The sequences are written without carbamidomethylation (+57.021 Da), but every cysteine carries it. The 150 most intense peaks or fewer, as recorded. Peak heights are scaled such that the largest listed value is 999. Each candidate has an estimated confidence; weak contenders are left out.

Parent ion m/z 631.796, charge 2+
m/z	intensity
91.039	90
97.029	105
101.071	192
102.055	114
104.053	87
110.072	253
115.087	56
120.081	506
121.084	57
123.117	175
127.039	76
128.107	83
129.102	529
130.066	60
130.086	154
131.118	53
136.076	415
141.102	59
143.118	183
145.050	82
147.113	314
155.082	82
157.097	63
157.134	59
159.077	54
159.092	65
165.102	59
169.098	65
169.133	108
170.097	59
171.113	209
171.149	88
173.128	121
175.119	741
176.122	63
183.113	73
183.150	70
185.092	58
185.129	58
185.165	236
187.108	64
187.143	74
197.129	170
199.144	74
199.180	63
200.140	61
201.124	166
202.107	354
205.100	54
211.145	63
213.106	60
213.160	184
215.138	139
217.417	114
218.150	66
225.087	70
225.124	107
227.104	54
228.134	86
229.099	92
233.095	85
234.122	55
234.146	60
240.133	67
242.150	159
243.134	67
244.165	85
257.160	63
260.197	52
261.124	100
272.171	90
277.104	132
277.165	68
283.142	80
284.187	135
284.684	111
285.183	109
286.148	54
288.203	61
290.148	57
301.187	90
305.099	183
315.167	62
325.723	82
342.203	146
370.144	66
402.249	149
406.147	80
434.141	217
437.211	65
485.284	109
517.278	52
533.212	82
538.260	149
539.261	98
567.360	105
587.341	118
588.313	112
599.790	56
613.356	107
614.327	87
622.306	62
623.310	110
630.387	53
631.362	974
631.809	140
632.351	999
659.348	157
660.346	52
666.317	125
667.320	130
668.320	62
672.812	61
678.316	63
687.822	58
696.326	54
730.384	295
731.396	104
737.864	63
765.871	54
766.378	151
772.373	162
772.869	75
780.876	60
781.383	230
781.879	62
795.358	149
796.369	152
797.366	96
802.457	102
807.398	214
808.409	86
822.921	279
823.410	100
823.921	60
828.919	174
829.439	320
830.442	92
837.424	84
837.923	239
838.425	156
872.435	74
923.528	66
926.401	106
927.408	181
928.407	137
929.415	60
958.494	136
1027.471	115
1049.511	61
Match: [Acetyl]-MMEVAAADVQR (probable)
Chemical formula: C51H87N15O18S2
Monoisotopic mass: 1261.5795 Da
Share of listed intensity explained: 15%
Source protein: Cytosolic non-specific dipeptidase (Cndp2, Q9D1A2)
Position in protein: 44-54
Taxon: Mus musculus
Ion assignments:
- imm(Q), 101.07
- imm(E), 102.06
- imm(M), 104.05
- y(1), 175.12
- y(1) 13C, 176.12
- a(2), 277.10
- y(2)-NH3, 286.15
- b(2), 305.10
- y(3), 402.25
- a(3), 406.15
- b(3), 434.14
- y(4), 517.28
- b(4), 533.21
- y(5), 588.31
- y(6), 659.35
- y(6) 13C, 660.35
- y(7), 730.38
- y(9), 958.49

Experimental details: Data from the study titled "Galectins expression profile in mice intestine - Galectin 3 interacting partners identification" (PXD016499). The analysed material came from Mus musculus. Recorded for this sample: strain: C57BL/6; material: jejunum enterocytes. Proteins were cut into peptides with trypsin. Fragmentation type: HCD.